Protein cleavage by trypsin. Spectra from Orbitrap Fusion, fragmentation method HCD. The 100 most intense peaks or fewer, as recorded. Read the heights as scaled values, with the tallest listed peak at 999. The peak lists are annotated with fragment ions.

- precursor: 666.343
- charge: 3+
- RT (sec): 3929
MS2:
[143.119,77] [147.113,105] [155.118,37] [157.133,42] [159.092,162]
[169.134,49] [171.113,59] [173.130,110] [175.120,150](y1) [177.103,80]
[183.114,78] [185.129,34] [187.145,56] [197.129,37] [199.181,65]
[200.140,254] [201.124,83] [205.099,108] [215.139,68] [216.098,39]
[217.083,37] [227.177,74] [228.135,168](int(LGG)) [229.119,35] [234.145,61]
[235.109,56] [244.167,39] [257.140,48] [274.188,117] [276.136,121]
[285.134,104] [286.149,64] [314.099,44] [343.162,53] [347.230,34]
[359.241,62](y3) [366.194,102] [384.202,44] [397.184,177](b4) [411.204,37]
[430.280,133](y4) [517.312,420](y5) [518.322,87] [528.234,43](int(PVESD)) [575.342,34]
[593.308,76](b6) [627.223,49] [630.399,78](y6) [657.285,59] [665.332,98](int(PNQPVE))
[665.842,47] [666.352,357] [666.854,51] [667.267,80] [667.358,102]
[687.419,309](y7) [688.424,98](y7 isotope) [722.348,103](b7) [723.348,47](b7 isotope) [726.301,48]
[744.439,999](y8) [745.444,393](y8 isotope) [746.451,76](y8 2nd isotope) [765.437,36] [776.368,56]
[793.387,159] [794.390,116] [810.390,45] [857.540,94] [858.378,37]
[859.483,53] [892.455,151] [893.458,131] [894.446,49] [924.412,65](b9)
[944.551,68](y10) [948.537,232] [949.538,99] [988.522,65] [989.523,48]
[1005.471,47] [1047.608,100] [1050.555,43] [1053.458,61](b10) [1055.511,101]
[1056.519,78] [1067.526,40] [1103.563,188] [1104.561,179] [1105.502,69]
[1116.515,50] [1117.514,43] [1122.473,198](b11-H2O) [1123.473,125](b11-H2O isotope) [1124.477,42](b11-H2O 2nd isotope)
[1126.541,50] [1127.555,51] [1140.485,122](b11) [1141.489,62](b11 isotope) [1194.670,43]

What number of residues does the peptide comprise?
20 residues in total.

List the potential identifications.
GPNQPVESDESLGGLSAALR (0.99)